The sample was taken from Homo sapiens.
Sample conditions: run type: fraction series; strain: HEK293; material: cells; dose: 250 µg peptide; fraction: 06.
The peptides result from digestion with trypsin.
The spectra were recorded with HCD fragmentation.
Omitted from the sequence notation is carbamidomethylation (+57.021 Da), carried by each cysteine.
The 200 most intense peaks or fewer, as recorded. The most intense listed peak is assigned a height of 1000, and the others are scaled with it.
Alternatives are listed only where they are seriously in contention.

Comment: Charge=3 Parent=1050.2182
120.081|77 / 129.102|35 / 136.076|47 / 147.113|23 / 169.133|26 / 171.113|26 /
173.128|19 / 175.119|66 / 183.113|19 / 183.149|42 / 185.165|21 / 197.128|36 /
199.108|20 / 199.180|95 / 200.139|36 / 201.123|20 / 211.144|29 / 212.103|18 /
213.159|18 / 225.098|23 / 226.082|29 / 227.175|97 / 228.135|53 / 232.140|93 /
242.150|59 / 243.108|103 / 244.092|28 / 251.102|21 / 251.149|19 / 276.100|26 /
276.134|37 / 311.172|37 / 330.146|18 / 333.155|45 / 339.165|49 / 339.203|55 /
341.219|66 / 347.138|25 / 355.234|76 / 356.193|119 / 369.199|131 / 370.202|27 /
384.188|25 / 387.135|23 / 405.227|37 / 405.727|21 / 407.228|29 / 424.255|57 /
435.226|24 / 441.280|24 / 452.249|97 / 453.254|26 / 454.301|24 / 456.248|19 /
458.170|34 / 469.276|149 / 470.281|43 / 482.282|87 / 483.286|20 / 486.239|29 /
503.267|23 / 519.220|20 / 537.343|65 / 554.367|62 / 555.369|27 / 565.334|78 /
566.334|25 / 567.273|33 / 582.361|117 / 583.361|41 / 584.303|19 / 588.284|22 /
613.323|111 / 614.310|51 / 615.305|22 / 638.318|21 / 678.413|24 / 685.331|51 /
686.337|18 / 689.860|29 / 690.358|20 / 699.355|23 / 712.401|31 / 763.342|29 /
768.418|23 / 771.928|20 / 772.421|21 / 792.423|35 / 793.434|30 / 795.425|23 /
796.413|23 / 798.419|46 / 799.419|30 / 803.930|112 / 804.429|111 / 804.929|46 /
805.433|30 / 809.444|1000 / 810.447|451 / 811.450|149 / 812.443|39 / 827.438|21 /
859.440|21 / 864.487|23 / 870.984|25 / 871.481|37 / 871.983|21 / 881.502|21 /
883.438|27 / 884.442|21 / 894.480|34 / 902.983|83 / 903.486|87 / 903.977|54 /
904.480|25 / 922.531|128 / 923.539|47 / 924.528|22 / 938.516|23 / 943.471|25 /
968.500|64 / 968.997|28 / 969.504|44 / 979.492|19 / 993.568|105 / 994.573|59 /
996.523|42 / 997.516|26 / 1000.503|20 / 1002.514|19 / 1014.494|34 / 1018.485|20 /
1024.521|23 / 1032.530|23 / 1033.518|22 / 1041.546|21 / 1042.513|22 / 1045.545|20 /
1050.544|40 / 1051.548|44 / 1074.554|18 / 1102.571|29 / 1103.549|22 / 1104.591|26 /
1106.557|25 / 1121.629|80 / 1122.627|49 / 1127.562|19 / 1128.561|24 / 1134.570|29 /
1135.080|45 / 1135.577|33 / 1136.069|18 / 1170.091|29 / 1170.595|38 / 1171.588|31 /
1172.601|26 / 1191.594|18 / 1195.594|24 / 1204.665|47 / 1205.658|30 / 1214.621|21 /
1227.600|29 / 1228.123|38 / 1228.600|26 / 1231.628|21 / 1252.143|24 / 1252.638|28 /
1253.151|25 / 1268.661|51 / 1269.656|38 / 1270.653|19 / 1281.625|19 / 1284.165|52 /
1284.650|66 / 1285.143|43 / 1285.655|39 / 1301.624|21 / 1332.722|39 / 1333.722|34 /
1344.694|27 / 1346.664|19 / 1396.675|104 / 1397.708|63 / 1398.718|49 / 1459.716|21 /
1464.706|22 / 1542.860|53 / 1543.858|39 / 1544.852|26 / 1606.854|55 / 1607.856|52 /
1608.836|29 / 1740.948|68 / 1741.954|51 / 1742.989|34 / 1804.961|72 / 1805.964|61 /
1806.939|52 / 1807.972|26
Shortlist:
* LLQNILDAGFQMPTPIQM(+15.99)QAIPVMLHGR 0.99
Modified residues: oxidation on M18; Molecular formula: C140H230N38O38S3; Theoretical neutral mass: 3147.6395 Da; Precursor error: -2.1 ppm; Cleavages seen: 22 of 27; Observed mass: 3147.633 Da
Peak annotations: 120.081 imm. F, 169.133 int. PV-CO, 171.113 int. PT-CO, 175.119 y1, 183.149 int. PI-CO, 197.128 int. PV, 199.108 int. PT, 199.180 a2, 200.139 int. NI-CO, 211.144 int. PI, 227.175 b2, 228.135 int. NI, 232.140 y2, 242.150 int. LQ, 243.108 int. QN, 244.092 int. DAG, 251.149 int. LH, 276.100 int. QM(+15.99), 276.134 int. FQ, 330.146 int. MPT, 333.155 int. GFQ, 339.203 int. PIQ, 341.219 int. NIL, 347.138 int. M(+15.99)QA, 355.234 b3, 356.193 int. LQN, 369.199 y3, 370.202 y3 isotope, 405.227 y7++, 405.727 y7++ isotope, 441.280 a4, 452.249 b4-NH3, 453.254 b4-NH3 isotope, 456.248 int. NILD, 469.276 b4, 470.281 b4 isotope, 482.282 y4, 483.286 y4 isotope, 486.239 int. PIQM(+15.99), 554.367 a5, 555.369 a5 isotope, 565.334 b5-NH3, 566.334 b5-NH3 isotope, 582.361 b5, 583.361 b5 isotope, 613.323 y5, 678.413 b6-NH3, 685.331 int. PIQM(+15.99)QA, 686.337 int. PIQM(+15.99)QA isotope, 712.401 y6, 771.928 y14-CH4SO++, 792.423 y7-NH3, 793.434 y7-NH3 isotope, 795.425 y14-NH3++, 803.930 y14++, 804.429 y14++ isotope, 804.929 y14++ 2nd isotope, 805.433 y14++ 3rd isotope, 809.444 y7, 810.447 y7 isotope, 811.450 y7 2nd isotope, 864.487 b8-NH3, 870.984 y16-CH4SO++, 871.481 y16-CH4SO++ isotope, 871.983 y16-CH4SO++ 2nd isotope, 881.502 b8, 902.983 y16++, 903.486 y16++ isotope, 922.531 y8, 923.539 y8 isotope, 968.500 y17++, 968.997 y17++ isotope, 969.504 y17++ 2nd isotope, 993.568 y9, 994.573 y9 isotope, 1032.530 y18++, 1102.571 y20-CH4SO++, 1104.591 y10-NH3, 1121.629 y10, 1122.627 y10 isotope, 1134.570 y20++, 1135.080 y20++ isotope, 1135.577 y20++ 2nd isotope, 1136.069 y20++ 3rd isotope, 1170.091 y21++, 1170.595 y21++ isotope, 1204.665 y11-CH4SO, 1227.600 y22++, 1268.661 y11, 1269.656 y11 isotope, 1270.653 y11 2nd isotope, 1332.722 y12-CH4SO, 1333.722 y12-CH4SO isotope, 1344.694 b12, 1397.708 y25++, 1542.860 y14-CH4SO, 1543.858 y14-CH4SO isotope, 1544.852 y14-CH4SO 2nd isotope, 1606.854 y14, 1607.856 y14 isotope, 1740.948 y16-CH4SO, 1741.954 y16-CH4SO isotope, 1804.961 y16, 1805.964 y16 isotope